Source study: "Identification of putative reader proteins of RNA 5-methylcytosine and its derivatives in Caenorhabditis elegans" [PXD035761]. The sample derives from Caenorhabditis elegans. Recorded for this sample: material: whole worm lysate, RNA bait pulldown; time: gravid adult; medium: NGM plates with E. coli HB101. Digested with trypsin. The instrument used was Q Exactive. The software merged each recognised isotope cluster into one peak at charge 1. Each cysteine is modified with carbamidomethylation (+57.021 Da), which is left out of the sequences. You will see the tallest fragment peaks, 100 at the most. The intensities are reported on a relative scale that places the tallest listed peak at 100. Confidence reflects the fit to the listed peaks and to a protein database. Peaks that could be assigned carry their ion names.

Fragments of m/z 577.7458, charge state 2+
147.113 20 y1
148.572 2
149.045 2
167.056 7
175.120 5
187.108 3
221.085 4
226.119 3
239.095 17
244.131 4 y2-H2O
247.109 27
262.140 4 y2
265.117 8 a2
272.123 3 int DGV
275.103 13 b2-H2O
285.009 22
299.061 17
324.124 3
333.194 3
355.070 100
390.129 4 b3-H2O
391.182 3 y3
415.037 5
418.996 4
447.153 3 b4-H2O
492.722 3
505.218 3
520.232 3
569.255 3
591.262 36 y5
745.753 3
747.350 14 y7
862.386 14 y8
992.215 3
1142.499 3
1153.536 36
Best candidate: EYDGVAEEDK [firm, 99%]
Precursor mass error: -0.4 ppm; Explained intensity: 31%; Bonds covered: 6 of 9; Source protein: Prion-like-(Q/N-rich)-domain-bearing protein (pqn-15, P91094); Residues: 1139-1148; Species: Caenorhabditis elegans; Observed mass: 1153.477 Da; Residues the ladder does not order: E1-Y2, G4-V5, A6-E7